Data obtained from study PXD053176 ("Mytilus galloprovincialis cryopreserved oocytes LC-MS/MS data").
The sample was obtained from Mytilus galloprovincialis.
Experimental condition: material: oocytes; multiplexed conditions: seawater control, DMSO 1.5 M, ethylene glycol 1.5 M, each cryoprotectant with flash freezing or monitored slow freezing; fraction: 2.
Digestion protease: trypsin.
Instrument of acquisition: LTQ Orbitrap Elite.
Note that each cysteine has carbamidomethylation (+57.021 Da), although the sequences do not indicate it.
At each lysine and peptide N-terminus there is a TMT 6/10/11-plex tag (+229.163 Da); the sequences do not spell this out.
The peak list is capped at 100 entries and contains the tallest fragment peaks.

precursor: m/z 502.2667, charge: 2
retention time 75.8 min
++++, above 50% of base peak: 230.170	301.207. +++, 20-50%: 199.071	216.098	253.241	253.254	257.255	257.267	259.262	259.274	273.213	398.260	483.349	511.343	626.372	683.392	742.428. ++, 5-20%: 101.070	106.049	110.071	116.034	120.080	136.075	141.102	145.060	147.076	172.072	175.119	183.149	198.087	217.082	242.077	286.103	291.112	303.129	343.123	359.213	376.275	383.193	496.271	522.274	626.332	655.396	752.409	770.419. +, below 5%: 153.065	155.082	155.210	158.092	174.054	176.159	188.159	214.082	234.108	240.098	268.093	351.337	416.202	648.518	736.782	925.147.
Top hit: APLN[Deamidated]GSQS
Reliability: high, 99%
Modifications: deamidation on N4; Elemental formula: C39[13C]4H71N10[15N]O16; Monoisotopic mass: 1002.5185 Da; Explained intensity: 54%; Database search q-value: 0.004; Order taken from the database: none
Labelled peaks: 101.070 immonium Q, 106.049 y_1, 145.060 GS internal, 216.098 y_2-H2O, 217.082 y_2-NH3, 230.170 tag ion, 234.108 y_2, 273.213 a_1, 301.207 b_1, 303.129 y_3-H2O, 383.193 PLN[Deamidated]G internal, 398.260 b_2, 483.349 a_3, 511.343 b_3, 626.372 b_4, 655.396 a_5, 683.392 b_5, 742.428 a_6, 752.409 b_6-H2O, 770.419 b_6